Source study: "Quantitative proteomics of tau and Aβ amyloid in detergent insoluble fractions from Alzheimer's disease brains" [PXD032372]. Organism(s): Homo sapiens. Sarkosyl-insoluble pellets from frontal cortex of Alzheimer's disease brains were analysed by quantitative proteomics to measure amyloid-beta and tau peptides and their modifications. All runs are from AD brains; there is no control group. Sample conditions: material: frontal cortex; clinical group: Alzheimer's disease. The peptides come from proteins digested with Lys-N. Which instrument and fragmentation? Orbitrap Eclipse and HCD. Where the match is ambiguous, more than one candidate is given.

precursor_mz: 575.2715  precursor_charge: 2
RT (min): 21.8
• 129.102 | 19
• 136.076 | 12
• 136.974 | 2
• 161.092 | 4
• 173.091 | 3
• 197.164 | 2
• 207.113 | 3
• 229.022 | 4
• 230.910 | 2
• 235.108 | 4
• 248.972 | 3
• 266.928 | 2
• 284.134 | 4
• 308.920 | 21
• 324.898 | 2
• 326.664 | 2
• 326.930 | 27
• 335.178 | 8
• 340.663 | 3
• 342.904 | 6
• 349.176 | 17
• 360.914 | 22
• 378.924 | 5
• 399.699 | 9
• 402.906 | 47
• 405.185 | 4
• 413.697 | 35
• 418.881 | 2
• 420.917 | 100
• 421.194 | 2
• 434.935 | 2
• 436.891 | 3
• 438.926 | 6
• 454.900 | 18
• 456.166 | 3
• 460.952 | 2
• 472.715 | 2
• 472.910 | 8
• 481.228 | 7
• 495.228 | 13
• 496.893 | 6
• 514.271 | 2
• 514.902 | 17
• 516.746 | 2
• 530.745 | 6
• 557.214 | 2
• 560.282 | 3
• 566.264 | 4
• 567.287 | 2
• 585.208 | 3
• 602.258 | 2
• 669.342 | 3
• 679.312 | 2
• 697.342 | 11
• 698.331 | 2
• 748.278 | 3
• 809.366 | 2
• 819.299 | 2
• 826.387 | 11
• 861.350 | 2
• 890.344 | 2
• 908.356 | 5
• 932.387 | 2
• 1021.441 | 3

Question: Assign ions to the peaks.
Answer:
136.076 → imm(Y)
161.092 → y2
340.663 → b6-NH3++
349.176 → b6++
405.185 → b7-NH3++
413.697 → b7++
456.166 → int C[+57.0215]TGH
495.228 → b8++
530.745 → b9++
560.282 → b5
566.264 → precursor-H2O++
697.342 → b6
809.366 → b7-NH3
826.387 → b7
890.344 → y8-H2O
908.356 → y8
1021.441 → y9

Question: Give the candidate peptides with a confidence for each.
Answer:
1) KLC[+57.0215]TGHEYAA - near certain, 99%

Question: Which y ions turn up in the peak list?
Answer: y2, y8 and y9.

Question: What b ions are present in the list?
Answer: b5, b6, b7, b8 and b9.

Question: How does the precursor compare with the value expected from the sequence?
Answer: Compared with the calculated m/z (575.2715), the error amounts to 0.0 ppm.